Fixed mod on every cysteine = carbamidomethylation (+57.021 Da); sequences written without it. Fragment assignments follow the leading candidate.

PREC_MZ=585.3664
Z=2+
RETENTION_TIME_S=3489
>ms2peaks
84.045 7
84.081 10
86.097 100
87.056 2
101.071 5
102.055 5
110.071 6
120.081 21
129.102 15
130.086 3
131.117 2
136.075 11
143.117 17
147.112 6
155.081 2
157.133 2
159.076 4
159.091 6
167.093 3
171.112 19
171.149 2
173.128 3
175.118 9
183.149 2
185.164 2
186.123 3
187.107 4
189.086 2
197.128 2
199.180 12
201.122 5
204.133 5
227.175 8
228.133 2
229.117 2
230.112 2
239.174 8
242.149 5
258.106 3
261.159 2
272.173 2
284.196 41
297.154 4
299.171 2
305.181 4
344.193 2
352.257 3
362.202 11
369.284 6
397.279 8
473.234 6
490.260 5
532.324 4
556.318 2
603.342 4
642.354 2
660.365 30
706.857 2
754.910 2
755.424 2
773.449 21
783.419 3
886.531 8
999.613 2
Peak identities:
84.045,Q-17 immonium
84.081,K-17 immonium
86.097,L/I immonium
101.071,Q immonium
129.102,y1-18
130.086,y1-17
143.117,a2
147.112,y1
159.076,internal GT
171.112,b2
186.123,y2-18
187.107,y2-17
199.180,internal LL-28
204.133,y2
227.175,internal LL
242.149,internal LQ
284.196,b3
299.171,internal GLQ
305.181,y3
344.193,y4-18
362.202,y4
369.284,a4
397.279,b4
473.234,y5-17
490.260,y5
603.342,y6
642.354,y7-18
660.365,y7
773.449,y8
886.531,y9
999.613,y10
Possible identities:
1. GLLLIGLQGTGK (confident)
Mods: none
Molecular formula: C53H96N14O15
Error: +0.2 ppm
Share of listed intensity explained: 74%
Protein: Uncharacterized AAA domain-containing protein ycf46 (ycf46, Q5D708)
Organism: Phaeodactylum tricornutum
Neutral mass: 1168.718 Da
Stretches of unproven order: G1-L2

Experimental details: The sample was sourced from Phaeodactylum tricornutum. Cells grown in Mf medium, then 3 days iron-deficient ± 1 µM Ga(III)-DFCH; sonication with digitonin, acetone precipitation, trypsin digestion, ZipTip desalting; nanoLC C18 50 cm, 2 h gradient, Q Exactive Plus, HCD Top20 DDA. Conditions of this sample: material: cells. Enzyme: trypsin. Which instrument? Q Exactive Plus.